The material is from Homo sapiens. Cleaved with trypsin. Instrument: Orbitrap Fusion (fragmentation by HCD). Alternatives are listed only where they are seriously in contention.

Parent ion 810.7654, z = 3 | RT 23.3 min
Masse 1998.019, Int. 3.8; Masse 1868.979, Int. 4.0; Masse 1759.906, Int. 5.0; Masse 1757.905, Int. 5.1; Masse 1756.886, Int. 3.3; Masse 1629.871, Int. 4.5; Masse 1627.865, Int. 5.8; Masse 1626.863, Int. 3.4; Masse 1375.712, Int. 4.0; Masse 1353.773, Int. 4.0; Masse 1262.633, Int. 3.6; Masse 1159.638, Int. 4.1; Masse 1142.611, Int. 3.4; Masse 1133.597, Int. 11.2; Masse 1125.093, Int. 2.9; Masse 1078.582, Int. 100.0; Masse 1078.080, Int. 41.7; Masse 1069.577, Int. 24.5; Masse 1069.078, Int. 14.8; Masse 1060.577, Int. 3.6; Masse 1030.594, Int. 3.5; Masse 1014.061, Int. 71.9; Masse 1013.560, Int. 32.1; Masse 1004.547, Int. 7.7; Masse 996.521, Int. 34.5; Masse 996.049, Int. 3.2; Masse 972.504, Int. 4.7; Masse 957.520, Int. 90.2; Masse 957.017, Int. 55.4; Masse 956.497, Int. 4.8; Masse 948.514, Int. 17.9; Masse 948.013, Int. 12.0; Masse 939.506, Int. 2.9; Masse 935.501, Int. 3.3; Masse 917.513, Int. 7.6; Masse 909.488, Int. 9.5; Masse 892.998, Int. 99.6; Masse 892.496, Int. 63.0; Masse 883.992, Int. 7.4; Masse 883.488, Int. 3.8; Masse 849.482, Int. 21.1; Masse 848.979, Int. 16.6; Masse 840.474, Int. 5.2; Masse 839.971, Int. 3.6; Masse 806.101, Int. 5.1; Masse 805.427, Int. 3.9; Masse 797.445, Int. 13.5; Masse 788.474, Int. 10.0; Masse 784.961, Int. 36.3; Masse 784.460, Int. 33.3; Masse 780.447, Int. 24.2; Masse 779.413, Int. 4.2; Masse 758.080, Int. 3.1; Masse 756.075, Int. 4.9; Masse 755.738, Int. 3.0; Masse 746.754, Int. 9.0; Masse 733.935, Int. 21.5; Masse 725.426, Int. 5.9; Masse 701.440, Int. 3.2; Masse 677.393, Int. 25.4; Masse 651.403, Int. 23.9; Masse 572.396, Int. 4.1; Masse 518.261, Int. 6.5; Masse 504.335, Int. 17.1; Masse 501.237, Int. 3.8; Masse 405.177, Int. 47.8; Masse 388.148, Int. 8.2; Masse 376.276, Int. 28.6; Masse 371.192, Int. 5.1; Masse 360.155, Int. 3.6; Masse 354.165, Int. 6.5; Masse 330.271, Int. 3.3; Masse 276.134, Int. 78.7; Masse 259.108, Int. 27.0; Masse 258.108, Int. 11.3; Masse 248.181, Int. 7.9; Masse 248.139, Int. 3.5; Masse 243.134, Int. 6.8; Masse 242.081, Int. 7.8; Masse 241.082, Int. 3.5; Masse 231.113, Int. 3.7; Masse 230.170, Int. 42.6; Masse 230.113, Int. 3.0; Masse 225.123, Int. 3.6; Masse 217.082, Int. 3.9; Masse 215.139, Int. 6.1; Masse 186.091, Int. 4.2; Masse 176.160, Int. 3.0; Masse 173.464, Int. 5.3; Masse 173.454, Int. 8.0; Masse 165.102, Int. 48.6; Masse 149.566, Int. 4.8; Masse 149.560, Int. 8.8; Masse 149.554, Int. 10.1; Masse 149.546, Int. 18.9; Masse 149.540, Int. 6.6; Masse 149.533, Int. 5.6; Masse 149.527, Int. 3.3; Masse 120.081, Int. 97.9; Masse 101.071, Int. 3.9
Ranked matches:
1) FQELESETLK(+229.16)SEEFQK(+229.16) (firm, 99%)
Mods: a TMT 6/10/11-plex tag on K10 and a TMT 6/10/11-plex tag on K16 | Precursor error: +0.5 ppm | Bonds covered: 14 of 15 | Protein's organism: Homo sapiens | Residues whose order the peaks leave open: F1-Q2
Peak labels:
  101.071 Q immonium
  120.081 F immonium
  215.139 internal-TL
  217.082 internal-ES
  225.123 internal-EL-H2O
  230.113 internal-QE-CO
  230.170 tag ion
  243.134 internal-EL
  248.139 a2
  258.108 internal-QE
  259.108 b2-NH3
  276.134 b2
  371.192 internal-QEL
  376.276 y1
  388.148 b3-NH3
  405.177 b3
  501.237 b4-NH3
  504.335 y2
  518.261 b4
  572.396 internal-TLK(+229.16)
  651.403 y3
  677.393 y7++
  701.440 internal-ETLK(+229.16)
  725.426 y8-NH3++
  733.935 y8++
  780.447 y4
  784.460 y9++
  784.961 y9++ iso1
  839.971 y10-H2O++
  840.474 y10-NH3++
  848.979 y10++
  849.482 y10++ iso1
  883.488 y11-H2O++
  883.992 y11-H2O++ iso1
  892.496 y11++
  892.998 y11++ iso1
  909.488 y5
  948.013 y12-H2O++
  948.514 y12-H2O++ iso1
  957.017 y12++
  957.520 y12++ iso1
  996.521 y6
  1004.547 y13-H2O++
  1013.560 y13++
  1014.061 y13++ iso1
  1069.078 y14-H2O++
  1069.577 y14-NH3++
  1078.080 y14++
  1078.582 y14++ iso1
  1133.597 y15-NH3++
  1353.773 y7